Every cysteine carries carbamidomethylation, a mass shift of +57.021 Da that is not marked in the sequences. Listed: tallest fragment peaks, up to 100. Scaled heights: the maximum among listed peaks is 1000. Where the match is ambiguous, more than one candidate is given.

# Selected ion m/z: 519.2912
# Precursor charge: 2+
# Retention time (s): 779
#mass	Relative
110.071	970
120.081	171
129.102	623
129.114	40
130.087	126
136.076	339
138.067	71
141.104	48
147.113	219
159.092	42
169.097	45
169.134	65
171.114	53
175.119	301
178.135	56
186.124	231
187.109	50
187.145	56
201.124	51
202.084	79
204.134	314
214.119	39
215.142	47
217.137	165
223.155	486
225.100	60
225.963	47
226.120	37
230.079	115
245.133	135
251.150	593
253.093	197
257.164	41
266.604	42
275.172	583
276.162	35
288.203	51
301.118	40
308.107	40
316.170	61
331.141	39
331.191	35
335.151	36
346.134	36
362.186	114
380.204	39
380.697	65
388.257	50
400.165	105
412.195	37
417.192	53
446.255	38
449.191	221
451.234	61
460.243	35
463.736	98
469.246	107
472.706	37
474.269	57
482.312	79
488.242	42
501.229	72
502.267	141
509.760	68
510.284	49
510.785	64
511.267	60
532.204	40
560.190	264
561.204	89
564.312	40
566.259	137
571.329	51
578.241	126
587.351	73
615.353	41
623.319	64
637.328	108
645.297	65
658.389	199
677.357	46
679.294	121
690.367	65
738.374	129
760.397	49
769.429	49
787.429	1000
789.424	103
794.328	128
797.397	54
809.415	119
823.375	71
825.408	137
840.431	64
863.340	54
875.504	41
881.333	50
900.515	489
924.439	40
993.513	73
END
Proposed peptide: HLEAIVAER
Confidence: confident
Theoretical neutral mass: 1036.5665 Da
Error: +1.3 ppm
Protein match: Guanylate cyclase (LOC118318706, A0A8D3C403)
Protein positions: 649-657
Species: Scophthalmus maximus
Neutral mass: 1036.568 Da
Stretches of unproven order: V6-E8
Interpreted peaks: 175.12: y1; 474.27: y4; 587.35: y5; 658.39: y6; 787.43: y7; 900.52: y8; 251.15: b2; 451.23: b4; 226.12: b4²⁺; 564.31: b5; 769.43: y7-H2O; 362.19: b3-H2O; 223.16: a2; 510.28: precursor-H2O²⁺; 510.79: precursor-NH3²⁺; 110.07: Imm-H; 129.11: Imm-R

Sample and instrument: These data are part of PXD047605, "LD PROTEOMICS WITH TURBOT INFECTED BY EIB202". The origin of the sample is Scophthalmus maximus. Sample conditions: material: liver lipid droplets; time: 48 hours post-injection; treatment: PBS injection (control). The digesting enzyme was trypsin. Acquisition details: instrument Q Exactive HF, fragmentation HCD.